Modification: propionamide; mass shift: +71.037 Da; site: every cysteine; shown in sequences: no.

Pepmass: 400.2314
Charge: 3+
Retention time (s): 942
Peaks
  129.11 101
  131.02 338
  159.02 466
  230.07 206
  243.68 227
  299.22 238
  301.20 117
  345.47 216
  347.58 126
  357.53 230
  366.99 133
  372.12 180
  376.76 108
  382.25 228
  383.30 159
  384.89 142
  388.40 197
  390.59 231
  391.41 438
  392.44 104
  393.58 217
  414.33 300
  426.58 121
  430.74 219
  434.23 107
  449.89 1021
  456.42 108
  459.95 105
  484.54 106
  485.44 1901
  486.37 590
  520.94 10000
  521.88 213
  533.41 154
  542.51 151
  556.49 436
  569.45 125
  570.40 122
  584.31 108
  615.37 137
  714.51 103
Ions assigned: 520.94 = y11++; 485.44 = y10++; 449.89 = y9++; 159.02 = b2; 556.49 = y12++; 131.02 = a2; 414.33 = y8++; 299.22 = y6-H2O++; 230.07 = b3; 584.31 = b7
Top candidate: SAAAAIVEPGKGK 0.99
PTMs: none | Theoretical neutral mass: 1197.6717 Da | Precursor error: +0.5 ppm | Share of listed intensity explained: 73% | Bond coverage: 6 of 12 | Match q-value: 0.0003 | Observed mass: 1197.672 Da | Residues the ladder does not order: I6-V7, E8-K13

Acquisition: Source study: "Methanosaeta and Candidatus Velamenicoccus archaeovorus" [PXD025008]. Recorded for this sample: run type: fraction series; organism: Methanosaeta and Candidatus Velamenicoccus archaeovorus (enrichment culture); material: cells; medium: methanogenic medium with limonene as carbon source; fraction: gel slice 10. Cleavage enzyme: trypsin. Spectra were acquired by CID fragmentation; the instrument was LTQ Orbitrap Velos. Fragment masses are of low resolution, good to about 0.5 m/z.